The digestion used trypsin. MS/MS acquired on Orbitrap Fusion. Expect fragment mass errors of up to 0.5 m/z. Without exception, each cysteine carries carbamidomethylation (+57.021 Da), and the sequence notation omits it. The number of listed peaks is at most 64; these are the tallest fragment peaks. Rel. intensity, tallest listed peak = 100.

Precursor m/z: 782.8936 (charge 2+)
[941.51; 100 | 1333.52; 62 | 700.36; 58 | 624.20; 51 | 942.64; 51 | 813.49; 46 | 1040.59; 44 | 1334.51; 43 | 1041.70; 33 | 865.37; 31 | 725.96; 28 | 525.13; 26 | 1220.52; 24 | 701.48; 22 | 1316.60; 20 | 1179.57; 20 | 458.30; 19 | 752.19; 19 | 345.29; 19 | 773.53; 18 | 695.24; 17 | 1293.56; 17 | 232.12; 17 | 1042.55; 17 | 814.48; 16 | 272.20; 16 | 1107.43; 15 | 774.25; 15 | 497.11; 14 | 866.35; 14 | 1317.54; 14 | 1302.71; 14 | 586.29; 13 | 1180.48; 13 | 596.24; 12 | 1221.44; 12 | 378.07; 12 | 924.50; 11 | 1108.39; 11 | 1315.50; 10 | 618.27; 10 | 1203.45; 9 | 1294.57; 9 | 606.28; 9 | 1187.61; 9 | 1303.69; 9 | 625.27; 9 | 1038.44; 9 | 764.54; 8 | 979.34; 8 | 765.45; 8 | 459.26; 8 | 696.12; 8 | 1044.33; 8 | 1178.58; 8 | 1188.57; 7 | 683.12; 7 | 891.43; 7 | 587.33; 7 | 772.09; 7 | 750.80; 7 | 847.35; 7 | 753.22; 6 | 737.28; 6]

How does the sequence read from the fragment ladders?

The precursor, m/z 782.8936 with charge state 2+, has neutral mass 1563.773 Da.

Reading from the C-terminal end, the y series starts at water plus a proton (19.018):
y2 232.12: +213.10 = a gap that fits G + R, or N + V (order open)
y3 345.29: +113.17 = L/I
y4 458.30: +113.01 = L/I
y5 586.29: +127.99 = K/Q
y6 700.36: +114.07 = N
y7 813.49: +113.13 = L/I
y8 941.51: +128.02 = K/Q
y9 1040.59: +99.08 = V
y10 1187.61: +147.02 = F
y11 1302.71: +115.10 = D
End of the y ladder to MH+: 262.07 = a gap that fits D + F, or D + M(+15.99), or M + M, or V + Y (order open)

In the b series, reading runs from the N-terminus and begins at a proton (1.007):
b 378.07: +377.06 = an unread stretch
b 525.13: +147.06 = F
b 624.20: +99.07 = V
b 752.19: +127.99 = K/Q
b 865.37: +113.18 = L/I
b 979.34: +113.97 = N
b 1107.43: +128.09 = K/Q
b 1220.52: +113.09 = L/I
b 1333.52: +113.00 = L/I
Last b ion to whole peptide (MH+, less water): 213.25 = a gap that fits G + R, or N + V (order open)

Combined: [262.07 Da]DFV(K/Q)LN(K/Q)LL[213.10 Da]. These steps give only the mass of each gap. I and L are not distinguished.

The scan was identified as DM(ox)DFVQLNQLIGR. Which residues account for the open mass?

The gap of 262.07 is DM(ox), calculated 262.062.
The gap of 213.10 is GR, calculated 213.123.
Peptide mass: 1563.772 Da (calculated).

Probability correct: 0.99
Explained peaks:
232.12 y2
345.29 y3
458.30 y4
586.29 y5
700.36 y6
813.49 y7
941.51 y8
1040.59 y9
1187.61 y10
1302.71 y11
378.07 b3
525.13 b4
624.20 b5
752.19 b6
865.37 b7
979.34 b8
1107.43 b9
1220.52 b10
1333.52 b11
924.50 y8-NH3
606.28 b5-H2O
847.35 b7-H2O
1203.45 b10-NH3
1316.60 b11-NH3
497.11 a4
596.24 a5
459.26 y4+i
625.27 b5+i
701.48 y6+i
753.22 b6+i
814.48 y7+i
866.35 b7+i
942.64 y8+i
1041.70 y9+i
1108.39 b9+i
1188.57 y10+i
1221.44 b10+i
1303.69 y11+i
1317.54 b11-NH3+i
1334.51 b11+i